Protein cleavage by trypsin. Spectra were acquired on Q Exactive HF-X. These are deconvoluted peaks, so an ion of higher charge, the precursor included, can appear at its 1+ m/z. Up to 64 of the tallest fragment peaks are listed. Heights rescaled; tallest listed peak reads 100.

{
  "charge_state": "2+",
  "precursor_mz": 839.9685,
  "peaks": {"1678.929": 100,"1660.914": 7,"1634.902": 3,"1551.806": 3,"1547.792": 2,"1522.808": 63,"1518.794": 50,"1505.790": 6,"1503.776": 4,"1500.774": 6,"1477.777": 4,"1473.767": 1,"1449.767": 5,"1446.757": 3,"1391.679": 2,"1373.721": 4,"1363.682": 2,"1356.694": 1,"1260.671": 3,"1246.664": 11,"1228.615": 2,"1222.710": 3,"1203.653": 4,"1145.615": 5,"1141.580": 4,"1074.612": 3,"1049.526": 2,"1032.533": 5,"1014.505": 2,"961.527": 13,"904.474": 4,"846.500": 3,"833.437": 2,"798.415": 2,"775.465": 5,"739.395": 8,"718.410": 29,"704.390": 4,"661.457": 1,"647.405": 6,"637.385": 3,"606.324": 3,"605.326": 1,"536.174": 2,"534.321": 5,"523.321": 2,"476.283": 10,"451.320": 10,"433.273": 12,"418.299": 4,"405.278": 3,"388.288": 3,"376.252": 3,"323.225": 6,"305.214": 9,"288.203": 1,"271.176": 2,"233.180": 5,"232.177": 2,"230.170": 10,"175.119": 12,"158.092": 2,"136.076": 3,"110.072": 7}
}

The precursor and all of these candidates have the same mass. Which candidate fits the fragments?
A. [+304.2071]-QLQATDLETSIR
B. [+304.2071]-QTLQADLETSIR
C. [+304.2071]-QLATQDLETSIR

B, which is [+304.2071]-QTLQADLETSIR.

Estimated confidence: almost certain
Peak assignments:
175.119	y(1)
288.203	y(2)
476.283	y(4)
605.326	y(5)
718.410	y(6)
833.437	y(7)
904.474	y(8)
1032.533	y(9)
1145.615	y(10)
1246.664	y(11)
433.273	b(1)
534.321	b(2)
647.405	b(3)
775.465	b(4)
846.500	b(5)
961.527	b(6)
1074.612	b(7)
1203.653	b(8)
158.092	y(1)-NH3
271.176	y(2)-NH3
1373.721	b(10)-H2O
405.278	a(1)
1678.929	precursor
305.214	whole tag